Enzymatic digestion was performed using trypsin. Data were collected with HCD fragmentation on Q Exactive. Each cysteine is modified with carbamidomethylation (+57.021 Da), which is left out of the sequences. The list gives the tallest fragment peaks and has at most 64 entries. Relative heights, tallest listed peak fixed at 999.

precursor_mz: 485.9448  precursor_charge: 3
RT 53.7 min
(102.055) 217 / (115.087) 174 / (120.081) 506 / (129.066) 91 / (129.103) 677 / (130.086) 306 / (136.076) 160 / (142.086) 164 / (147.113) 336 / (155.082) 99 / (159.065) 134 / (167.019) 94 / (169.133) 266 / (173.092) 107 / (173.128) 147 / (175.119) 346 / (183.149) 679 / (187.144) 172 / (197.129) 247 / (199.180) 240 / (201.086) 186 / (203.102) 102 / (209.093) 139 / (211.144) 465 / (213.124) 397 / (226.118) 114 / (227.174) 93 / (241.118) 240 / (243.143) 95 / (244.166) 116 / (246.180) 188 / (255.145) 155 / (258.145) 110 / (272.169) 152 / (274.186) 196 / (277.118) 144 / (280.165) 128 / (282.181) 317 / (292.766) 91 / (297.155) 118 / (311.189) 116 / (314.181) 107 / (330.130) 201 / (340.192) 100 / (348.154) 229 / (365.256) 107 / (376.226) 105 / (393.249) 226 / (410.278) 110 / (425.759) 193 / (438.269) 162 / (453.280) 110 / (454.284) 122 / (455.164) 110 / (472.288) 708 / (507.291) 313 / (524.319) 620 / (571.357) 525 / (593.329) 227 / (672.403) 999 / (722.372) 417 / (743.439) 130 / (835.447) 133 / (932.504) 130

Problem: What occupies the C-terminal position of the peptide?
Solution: Lysine, symbol K.

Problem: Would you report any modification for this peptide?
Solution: None.

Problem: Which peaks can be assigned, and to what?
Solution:
* 102.055 = imm E
* 120.081 = imm F
* 129.103 = y(1)-H2O
* 130.086 = y(1)-NH3
* 147.113 = y(1)
* 197.129 = y(3)²⁺
* 226.118 = b(2)-NH3
* 243.143 = b(2)
* 246.180 = y(2)
* 282.181 = int(PLA)
* 311.189 = b(6)²⁺
* 330.130 = int(EAE)
* 348.154 = int(AEF)
* 376.226 = y(3)-NH3
* 393.249 = y(3)
* 410.278 = int(KPLA)
* 453.280 = b(4)
* 507.291 = b(5)-NH3
* 524.319 = b(5)
* 593.329 = y(5)
* 722.372 = y(6)
* 835.447 = y(7)
* 932.504 = y(8)

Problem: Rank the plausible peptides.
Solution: NKPLAPLEAEFVK (0.99)